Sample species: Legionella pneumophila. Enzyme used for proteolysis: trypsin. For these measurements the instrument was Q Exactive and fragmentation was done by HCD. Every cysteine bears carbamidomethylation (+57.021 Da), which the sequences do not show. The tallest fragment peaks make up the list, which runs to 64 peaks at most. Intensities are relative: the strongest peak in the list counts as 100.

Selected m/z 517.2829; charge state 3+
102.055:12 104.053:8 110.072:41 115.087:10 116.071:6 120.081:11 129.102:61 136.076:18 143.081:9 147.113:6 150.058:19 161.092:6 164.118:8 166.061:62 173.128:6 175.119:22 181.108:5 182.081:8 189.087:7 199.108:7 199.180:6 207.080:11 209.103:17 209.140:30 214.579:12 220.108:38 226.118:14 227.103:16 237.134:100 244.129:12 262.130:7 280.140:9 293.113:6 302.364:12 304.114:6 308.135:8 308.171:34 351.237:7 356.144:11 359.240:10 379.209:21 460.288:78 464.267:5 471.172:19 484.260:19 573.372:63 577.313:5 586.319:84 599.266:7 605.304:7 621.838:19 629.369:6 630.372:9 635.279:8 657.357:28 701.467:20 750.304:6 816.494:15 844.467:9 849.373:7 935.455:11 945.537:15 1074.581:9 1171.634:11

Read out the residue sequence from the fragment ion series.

From precursor m/z 517.2829 and charge 3+, the neutral mass comes to 1548.827 Da.

y ladder as read from the C-terminus, with water plus a proton (19.018) as the base:
y1 175.119: +156.101 = R
y3 359.240: +184.121 = tentatively A + L/I, order unknown
y4 460.288: +101.048 = T
y5 573.372: +113.084 = L/I
y6 701.467: +128.095 = K
y7 816.494: +115.027 = D
y8 945.537: +129.043 = E
y9 1074.581: +129.044 = E
y10 1171.634: +97.053 = P
How far from the last y ion to MH+? 378.20 = residues left unassigned

From the N-terminus, the b series, with one proton (1.007) as its origin:
b2 237.134: +236.127 = tentatively H + V, order unknown
b3 308.171: +71.037 = A
b4 379.209: +71.038 = A
b6 605.304: +226.095 = tentatively E + P, order unknown
b8 849.373: +244.069 = tentatively D + E, or M(+15.99) + P, order unknown

These singly charged ions give only part of the sequence: [236.127]AAPEEDKLT[184.121]R. Read L as L or I.

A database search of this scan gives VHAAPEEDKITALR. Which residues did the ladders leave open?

VH accounts for the 236.127 gap (calc. 236.127).
AL accounts for the 184.121 gap (calc. 184.121).
The peptide's calculated mass is 1548.826 Da.

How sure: 99%
Fragment matches: 102.055 imm E, 110.072 imm H, 115.087 int AA-CO, 143.081 int AA, 175.119 y1, 181.108 int HA-CO, 199.108 int PE-CO, 209.103 int HA, 209.140 a2, 227.103 int PE, 237.134 b2, 244.129 int DK, 280.140 int HAA, 308.171 b3, 351.237 y6^2, 356.144 int PEE, 359.240 y3, 379.209 b4, 460.288 y4, 464.267 y8-H2O^2, 471.172 int PEED, 484.260 y13^3, 573.372 y5, 577.313 y10-H2O^2, 586.319 y10^2, 599.266 int PEEDK, 605.304 b6, 621.838 y11^2, 657.357 y12^2, 701.467 y6, 816.494 y7, 849.373 b8, 945.537 y8, 1074.581 y9, 1171.634 y10